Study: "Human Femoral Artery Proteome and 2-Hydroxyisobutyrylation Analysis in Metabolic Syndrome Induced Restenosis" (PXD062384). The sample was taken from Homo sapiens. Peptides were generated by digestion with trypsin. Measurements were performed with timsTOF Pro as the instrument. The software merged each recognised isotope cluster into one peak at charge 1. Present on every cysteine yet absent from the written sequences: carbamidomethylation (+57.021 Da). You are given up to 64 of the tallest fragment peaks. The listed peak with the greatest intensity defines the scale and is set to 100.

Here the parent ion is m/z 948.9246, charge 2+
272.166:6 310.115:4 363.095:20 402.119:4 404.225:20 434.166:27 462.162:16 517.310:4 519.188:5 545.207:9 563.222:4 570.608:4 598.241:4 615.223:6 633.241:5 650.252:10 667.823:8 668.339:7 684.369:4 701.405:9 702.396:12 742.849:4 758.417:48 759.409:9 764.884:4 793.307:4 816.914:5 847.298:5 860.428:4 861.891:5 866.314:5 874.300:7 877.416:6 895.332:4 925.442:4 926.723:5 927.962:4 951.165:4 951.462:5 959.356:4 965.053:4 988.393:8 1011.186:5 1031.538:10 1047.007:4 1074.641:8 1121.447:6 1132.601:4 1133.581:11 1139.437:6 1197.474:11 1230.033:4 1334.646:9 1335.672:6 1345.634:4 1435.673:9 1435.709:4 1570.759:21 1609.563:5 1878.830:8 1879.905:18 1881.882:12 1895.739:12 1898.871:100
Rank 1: SCDVTSN(deam)TCLGPSIQTR
Match probability: 75%
Assignments: 404.23 is y3, 517.31 is y4, 701.41 is y6, 758.42 is y7, 1031.54 is y9, 1334.65 is y12, 667.82 is y12^2, 1435.67 is y13, 363.10 is b3, 462.16 is b4, 563.22 is b5, 650.25 is b6, 866.31 is b8, 1139.44 is b10, 684.37 is y6-17, 545.21 is b5-18